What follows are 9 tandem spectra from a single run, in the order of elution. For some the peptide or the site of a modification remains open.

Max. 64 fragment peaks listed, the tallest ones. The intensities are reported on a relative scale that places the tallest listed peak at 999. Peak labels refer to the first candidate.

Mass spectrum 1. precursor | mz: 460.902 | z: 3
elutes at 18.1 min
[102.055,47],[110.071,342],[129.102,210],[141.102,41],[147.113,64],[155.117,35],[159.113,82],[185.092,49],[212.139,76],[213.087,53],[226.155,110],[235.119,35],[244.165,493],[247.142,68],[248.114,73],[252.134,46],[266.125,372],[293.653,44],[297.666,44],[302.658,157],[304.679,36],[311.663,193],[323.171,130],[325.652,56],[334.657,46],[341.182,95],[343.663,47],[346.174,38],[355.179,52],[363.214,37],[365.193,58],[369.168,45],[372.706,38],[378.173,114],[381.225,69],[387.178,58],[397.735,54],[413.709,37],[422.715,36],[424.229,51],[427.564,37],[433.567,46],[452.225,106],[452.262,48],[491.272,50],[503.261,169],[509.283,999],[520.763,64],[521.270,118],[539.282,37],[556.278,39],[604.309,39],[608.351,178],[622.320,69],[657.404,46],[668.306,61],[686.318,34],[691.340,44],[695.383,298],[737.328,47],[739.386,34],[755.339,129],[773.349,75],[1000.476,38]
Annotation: imm(E) (102.055); imm(H) (110.071); y1-H2O (129.102); y1 (147.113); a2 (185.092); b2 (213.087); y2-H2O (226.155); internal-HP (235.119); y2 (244.165); internal-GAH (266.125); y6²⁺ (304.679); b3-H2O (323.171); b6-H2O²⁺ (334.657); b3 (341.182); b6²⁺ (343.663); y3-H2O (363.214); internal-VGAH (365.193); b7-H2O²⁺ (378.173); y3 (381.225); b7²⁺ (387.178); y4 (452.262); y5 (509.283); y10²⁺ (520.763); b5-H2O (521.270); b5 (539.282); y6 (608.351); b6-CH4SO (622.320); b6-H2O (668.306); b6 (686.318); y7 (695.383); b7-H2O (755.339); b7 (773.349); b10 (1000.476)
Proposed sequence: [Delta:H(2)C(2)]-EGKPTM[Oxidation]SVGAHPK
Match confidence: moderate
Other possibilities: none in contention

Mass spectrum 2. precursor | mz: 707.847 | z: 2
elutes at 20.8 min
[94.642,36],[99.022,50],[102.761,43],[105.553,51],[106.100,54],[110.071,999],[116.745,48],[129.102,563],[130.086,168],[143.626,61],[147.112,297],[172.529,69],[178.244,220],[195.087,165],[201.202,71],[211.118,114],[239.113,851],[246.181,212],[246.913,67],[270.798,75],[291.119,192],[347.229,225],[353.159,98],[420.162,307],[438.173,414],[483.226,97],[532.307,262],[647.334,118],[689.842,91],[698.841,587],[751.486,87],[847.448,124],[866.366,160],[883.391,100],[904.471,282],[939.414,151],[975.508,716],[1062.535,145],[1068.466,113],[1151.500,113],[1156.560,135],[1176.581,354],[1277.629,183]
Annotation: imm(H) (110.071); y1-H2O (129.102); y1-NH3 (130.086); y1 (147.112); a2 (211.118); b2 (239.113); y2 (246.181); y3 (347.229); b3 (353.159); y5 (532.307); y6 (647.334); prec-H2O²⁺ (698.841); y8 (847.448); b9-NH3 (866.366); b9 (883.391); y9 (904.471); y10 (975.508); y11 (1062.535); b11 (1068.466); b12-H2O (1151.500); y12 (1176.581); y13 (1277.629)
Proposed sequence: HTNSAGSIDNATVK
Match confidence: moderate
Other possibilities: none in contention

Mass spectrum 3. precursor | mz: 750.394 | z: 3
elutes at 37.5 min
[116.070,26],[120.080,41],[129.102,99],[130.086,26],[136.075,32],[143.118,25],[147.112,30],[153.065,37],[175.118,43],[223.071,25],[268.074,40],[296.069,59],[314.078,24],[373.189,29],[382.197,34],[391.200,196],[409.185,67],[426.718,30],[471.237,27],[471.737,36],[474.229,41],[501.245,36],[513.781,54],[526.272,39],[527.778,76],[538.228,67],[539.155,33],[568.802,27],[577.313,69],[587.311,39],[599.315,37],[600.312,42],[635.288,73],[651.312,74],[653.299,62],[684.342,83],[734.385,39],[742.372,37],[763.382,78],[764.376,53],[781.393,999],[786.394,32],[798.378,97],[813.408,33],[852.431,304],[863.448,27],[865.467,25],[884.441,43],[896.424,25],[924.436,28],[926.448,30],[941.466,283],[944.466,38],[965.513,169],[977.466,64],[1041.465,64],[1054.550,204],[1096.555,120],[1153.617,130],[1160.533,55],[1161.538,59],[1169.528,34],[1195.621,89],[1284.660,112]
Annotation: y1-H2O (129.102); y1-NH3 (130.086); y1 (147.112); y8-H2O²⁺ (382.197); y8²⁺ (391.200); y9²⁺ (426.718); b9²⁺ (471.237); y5 (526.272); b10²⁺ (527.778); b11-NH3²⁺ (568.802); b11²⁺ (577.313); b5 (599.315); y7 (684.342); b6 (742.372); y8-H2O (763.382); y8 (781.393); b7 (813.408); y9 (852.431); b8 (884.441); b9-NH3 (924.436); b9 (941.466); y10 (965.513); b10 (1054.550); y11 (1096.555); b11 (1153.617); y12 (1195.621); b12 (1284.660)
Proposed sequence: NKENLE[Methyl]AAGIVMLAPGTGQGHK
Match confidence: moderate
Other possibilities: NKE[Methyl]NLEAAGIVMLAPGTGQGHK [very low]

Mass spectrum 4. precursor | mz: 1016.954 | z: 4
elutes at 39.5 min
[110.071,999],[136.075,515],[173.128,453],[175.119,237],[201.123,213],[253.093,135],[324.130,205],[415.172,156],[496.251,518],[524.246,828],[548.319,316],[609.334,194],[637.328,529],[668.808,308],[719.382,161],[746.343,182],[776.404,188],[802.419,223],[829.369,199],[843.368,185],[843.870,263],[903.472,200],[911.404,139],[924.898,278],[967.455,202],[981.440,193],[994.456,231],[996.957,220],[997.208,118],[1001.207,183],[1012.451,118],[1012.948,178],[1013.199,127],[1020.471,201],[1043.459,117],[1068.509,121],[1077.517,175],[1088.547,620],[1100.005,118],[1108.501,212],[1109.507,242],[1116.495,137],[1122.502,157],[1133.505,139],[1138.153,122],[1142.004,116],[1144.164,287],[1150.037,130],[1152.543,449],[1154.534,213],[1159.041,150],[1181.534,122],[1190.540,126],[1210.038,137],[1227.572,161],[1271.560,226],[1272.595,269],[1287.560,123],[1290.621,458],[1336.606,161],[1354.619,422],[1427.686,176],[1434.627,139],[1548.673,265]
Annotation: imm(H) (110.071); imm(Y) (136.075); a2 (173.128); y1 (175.119); b2 (201.123); internal-DH (253.093); internal-ADH (324.130); internal-YNH (415.172); a5 (496.251); b5 (524.246); y4 (548.319); a6 (609.334); b6 (637.328); y11-H2O²⁺ (668.808); y6 (719.382); y12²⁺ (746.343); b15²⁺ (843.368); b15²⁺ 13C (843.870); y15-H2O²⁺ (911.404); b16²⁺ (924.898); b17²⁺ (981.440); b10 (994.456); prec-H2O⁴⁺ (1012.451); y17-H2O²⁺ (1043.459); y18-H2O²⁺ (1100.005); b11 (1108.501); b11 13C (1109.507); b20²⁺ (1142.004); y19-H2O²⁺ (1181.534); y19²⁺ (1190.540); b12 (1271.560); b22²⁺ (1287.560); y11-H2O (1336.606); y11 (1354.619); b13 (1434.627); b14 (1548.673)
Proposed sequence: SIADHIGGQDNYYNHYIYTGYQHWGQTM[Dioxidation]GNPLYR
Match confidence: moderate
Other possibilities: SIADHIGGQDNYYNHYIYTGYQHW[Dioxidation]GQTMGNPLYR [very low]

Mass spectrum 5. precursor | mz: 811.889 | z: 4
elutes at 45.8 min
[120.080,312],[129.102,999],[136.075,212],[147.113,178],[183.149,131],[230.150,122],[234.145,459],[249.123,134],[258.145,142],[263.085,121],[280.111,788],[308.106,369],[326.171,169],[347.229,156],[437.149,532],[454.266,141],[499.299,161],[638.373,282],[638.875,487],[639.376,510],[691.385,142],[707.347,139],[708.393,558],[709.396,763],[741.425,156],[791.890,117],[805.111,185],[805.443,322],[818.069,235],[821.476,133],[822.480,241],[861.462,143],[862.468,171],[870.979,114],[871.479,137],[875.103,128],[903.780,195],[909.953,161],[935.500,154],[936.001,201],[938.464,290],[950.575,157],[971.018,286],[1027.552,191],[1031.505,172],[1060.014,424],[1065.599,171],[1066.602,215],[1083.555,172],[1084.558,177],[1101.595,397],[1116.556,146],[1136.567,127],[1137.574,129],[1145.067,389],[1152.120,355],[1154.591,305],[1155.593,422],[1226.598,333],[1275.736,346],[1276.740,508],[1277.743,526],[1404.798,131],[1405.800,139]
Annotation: imm(F) (120.080); imm(Y) (136.075); internal-VSA (258.145); a2 (280.111); b2 (308.106); b3 (437.149); y4 (499.299); y6 (741.425); y12²⁺ (791.890); y20³⁺ (818.069); y23³⁺ (903.780); y14²⁺ (909.953); y15²⁺ (938.464); y16²⁺ (1031.505); y17²⁺ (1060.014); y18²⁺ (1116.556); y19²⁺ (1145.067); y20²⁺ (1226.598)
Proposed sequence: C[Carbamidomethyl]FEVSAVYGLGWGHVFNH[Carbamidomethyl]RDDLEPINR
Match confidence: low
Other possibilities: none in contention

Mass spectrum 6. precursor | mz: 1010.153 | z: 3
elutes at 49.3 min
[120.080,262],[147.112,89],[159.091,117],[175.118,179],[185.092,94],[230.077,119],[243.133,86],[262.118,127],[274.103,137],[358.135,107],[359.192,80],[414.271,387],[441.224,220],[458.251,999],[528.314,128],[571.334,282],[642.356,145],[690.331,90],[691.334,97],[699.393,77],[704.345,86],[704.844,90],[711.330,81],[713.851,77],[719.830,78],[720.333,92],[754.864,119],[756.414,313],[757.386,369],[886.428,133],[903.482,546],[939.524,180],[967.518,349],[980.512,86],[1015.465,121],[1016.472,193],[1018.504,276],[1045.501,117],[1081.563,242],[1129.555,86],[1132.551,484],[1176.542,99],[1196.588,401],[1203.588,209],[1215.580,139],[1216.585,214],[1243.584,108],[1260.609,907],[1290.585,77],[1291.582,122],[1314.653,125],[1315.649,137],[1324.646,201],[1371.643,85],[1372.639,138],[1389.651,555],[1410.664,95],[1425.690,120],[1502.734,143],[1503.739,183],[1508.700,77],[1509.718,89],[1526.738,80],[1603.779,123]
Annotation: none made
Proposed sequence: unidentified

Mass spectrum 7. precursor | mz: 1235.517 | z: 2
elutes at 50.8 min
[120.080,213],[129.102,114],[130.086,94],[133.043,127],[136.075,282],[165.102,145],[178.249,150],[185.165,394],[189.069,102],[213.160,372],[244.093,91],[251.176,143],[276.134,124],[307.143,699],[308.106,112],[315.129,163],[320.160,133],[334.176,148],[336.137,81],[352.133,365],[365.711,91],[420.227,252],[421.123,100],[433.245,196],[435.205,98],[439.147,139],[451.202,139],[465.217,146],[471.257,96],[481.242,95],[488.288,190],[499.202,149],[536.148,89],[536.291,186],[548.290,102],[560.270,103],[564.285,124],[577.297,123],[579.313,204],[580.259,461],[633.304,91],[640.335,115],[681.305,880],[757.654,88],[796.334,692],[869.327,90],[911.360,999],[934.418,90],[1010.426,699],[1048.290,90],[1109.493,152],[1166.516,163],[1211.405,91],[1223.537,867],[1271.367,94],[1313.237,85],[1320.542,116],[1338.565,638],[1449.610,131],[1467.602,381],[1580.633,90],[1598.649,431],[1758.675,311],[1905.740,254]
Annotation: imm(F) (120.080); y1-H2O (129.102); y1-NH3 (130.086); imm(C(cam)) (133.043); imm(Y) (136.075); a2 (185.165); internal-GM (189.069); b2 (213.160); y2 (307.143); internal-FC[Carbamidomethyl] (308.106); internal-LYG (334.176); internal-GMF (336.137); internal-YGM (352.133); y3 (420.227); internal-C[Carbamidomethyl]ME (421.123); b4 (433.245); internal-MFC[Carbamidomethyl] (439.147); internal-LYGM (465.217); internal-YGMF (499.202); internal-C[Carbamidomethyl]MED (536.148); a5 (536.291); b5 (564.285); y4 (580.259); y5 (681.305); y6 (796.334); y7 (911.360); y8 (1010.426); y9 (1109.493); y10 (1166.516); y11 (1223.537); y12 (1338.565); y13-H2O (1449.610); y13 (1467.602); y14-H2O (1580.633); y14 (1598.649); y15 (1758.675); y16 (1905.740)
Proposed sequence: VLYGMFC[Carbamidomethyl]MEDGGVVDDTC[Carbamidomethyl]IC[Carbamidomethyl]K as its M+1 isotope
Match confidence: very high
Other possibilities: none in contention
Protein: Aminomethyltransferase (gcvT, A0A246ET92); Residues the ladder does not order: V1-L2, Y3-G4, C20-K21

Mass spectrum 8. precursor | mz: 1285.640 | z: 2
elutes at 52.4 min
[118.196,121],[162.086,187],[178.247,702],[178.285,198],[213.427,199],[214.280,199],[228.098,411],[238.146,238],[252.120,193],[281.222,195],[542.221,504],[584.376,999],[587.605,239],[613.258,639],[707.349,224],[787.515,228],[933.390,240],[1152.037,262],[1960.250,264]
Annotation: b2 (228.098); b6 (542.221); y5 (584.376); b7 (613.258)
Proposed sequence: [Delta:H(2)C(2)]-SNAGEGAVAESDGIMAGSALATPINLK
Match confidence: low
Other possibilities: none in contention

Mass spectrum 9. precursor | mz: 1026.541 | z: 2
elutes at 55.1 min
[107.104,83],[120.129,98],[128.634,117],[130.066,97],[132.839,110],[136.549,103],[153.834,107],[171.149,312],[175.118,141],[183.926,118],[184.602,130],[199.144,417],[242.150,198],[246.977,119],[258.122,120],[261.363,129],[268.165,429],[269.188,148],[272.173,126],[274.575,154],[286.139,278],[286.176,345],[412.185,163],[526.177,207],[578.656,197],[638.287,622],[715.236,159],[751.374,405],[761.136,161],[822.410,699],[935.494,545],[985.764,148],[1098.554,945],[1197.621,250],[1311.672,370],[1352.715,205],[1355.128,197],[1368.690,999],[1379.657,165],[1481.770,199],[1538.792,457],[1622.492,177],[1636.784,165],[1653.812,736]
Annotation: a2 (171.149); y1 (175.118); b2 (199.144); internal-ALG (242.150); b3-H2O (268.165); internal-LN[Deamidated]G (286.139); b3 (286.176); y5 (638.287); y6 (751.374); y7 (822.410); y8 (935.494); y9 (1098.554); y10 (1197.621); y11 (1311.672); y12 (1368.690); y13 (1481.770); y14 (1538.792); y15-NH3 (1636.784); y15 (1653.812)
Proposed sequence: VVSLN[Deamidated]GLGNVYLALGNYER
Match confidence: high
Other possibilities: none in contention
Residues the ladder does not order: G15-E18

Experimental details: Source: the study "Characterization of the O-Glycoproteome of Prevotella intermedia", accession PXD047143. The sample was taken from Prevotella intermedia ATCC 25611 = DSM 20706. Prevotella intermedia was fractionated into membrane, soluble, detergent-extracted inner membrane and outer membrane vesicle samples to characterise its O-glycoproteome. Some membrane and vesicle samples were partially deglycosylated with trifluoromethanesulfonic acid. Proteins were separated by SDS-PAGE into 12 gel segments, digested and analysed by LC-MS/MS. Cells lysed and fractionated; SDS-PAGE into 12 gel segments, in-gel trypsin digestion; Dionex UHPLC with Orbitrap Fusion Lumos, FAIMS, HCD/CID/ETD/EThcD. Proteins were digested with trypsin. The mass spectrometer used for acquisition was Orbitrap Fusion Lumos.